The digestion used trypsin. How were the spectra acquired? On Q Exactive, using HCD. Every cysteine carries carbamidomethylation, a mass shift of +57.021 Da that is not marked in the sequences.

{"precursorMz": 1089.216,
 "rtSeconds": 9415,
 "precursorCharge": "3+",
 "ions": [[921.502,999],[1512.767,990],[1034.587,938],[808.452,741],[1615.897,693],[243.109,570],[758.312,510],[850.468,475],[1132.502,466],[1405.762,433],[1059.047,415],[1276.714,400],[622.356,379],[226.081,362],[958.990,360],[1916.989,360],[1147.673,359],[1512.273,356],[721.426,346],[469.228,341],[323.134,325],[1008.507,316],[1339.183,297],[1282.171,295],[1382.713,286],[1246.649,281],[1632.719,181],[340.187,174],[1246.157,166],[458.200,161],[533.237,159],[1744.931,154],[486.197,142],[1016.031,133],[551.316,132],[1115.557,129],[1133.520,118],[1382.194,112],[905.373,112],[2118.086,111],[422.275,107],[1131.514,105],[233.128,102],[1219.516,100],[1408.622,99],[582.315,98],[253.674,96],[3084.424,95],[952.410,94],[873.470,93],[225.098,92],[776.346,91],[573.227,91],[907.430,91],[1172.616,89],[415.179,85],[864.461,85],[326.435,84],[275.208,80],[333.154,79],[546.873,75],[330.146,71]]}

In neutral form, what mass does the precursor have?
In daltons, 3264.626, from (m/z − 1.00728) × 3.

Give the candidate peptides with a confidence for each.
QNPYSNAFNLSLGDEPLEEIIAEVAEFKK [high]

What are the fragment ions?
- b2-H2O, 225.098
- b2-NH3, 226.081
- b2, 243.109
- y2, 275.208
- b3-NH3, 323.134
- int(NAF), 333.154
- int(EPL), 340.187
- y3, 422.275
- int(EPLE), 469.228
- b4-NH3, 486.197
- int(PYSNA), 533.237
- y4, 551.316
- b5-NH3, 573.227
- int(PLEEI), 582.315
- y5, 622.356
- y6, 721.426
- b7-NH3, 758.312
- y14²⁺, 808.452
- y7, 850.468
- y15-NH3²⁺, 864.461
- b8-NH3, 905.373
- y8, 921.502
- y17²⁺, 958.990
- y27³⁺, 1008.507
- y9, 1034.587
- y19²⁺, 1059.047
- b10-H2O, 1131.514
- b10-NH3, 1132.502
- y10, 1147.673
- y21²⁺, 1172.616
- y22²⁺, 1246.157
- y22²⁺ 13C, 1246.649
- y11, 1276.714
- y25²⁺, 1382.194
- y12, 1405.762
- y27²⁺, 1512.273
- y27²⁺ 13C, 1512.767
- y14, 1615.897
- b15-H2O, 1632.719
- y15, 1744.931
- y17, 1916.989